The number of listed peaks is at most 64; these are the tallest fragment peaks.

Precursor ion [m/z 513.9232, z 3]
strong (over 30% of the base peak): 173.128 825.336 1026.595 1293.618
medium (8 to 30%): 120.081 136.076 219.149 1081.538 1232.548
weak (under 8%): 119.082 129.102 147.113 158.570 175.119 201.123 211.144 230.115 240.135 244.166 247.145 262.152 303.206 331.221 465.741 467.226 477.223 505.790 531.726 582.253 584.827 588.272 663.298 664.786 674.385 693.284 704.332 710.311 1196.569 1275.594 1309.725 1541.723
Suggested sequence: FVPDKEFSGSDRR, 99%
Chemical formula: C67H102N20O22
Monoisotopic mass: 1538.7478 Da
Precursor mass error: +0.0 ppm
Intensity explained: 41%
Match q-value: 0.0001
Source protein: SNW domain-containing protein 1 (SNW1, Q13573)
Location: 472-484
Ions assigned: imm. F (120.081), y1 (175.119), a2 (219.149), b2 (247.145), y2 (331.221), b8-NH3^2 (467.226), y8^2 (477.223), y9 (1081.538), y10 (1196.569), y11-H2O (1275.594), y11 (1293.618)

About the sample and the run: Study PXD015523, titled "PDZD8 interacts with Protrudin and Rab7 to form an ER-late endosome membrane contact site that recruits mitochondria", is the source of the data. The sample was taken from Homo sapiens. DSP-crosslinked HCT116 lysates; antibody pull-down on protein G magnetic beads, on-column trypsin digestion, C18 StageTips; 50 cm PepMap column, 140 min gradient, Q Exactive Plus, data-dependent top-10 HCD; MaxQuant/Andromeda peak lists. The sample: strain: HCT116; material: cells; treatment: DSP crosslinking; extract: immunoprecipitation, on-bead tryptic digest. Proteolysis was carried out with trypsin. Instrument = Q Exactive Plus. Where isotope peaks gave a fragment's charge, it was converted to its singly charged m/z.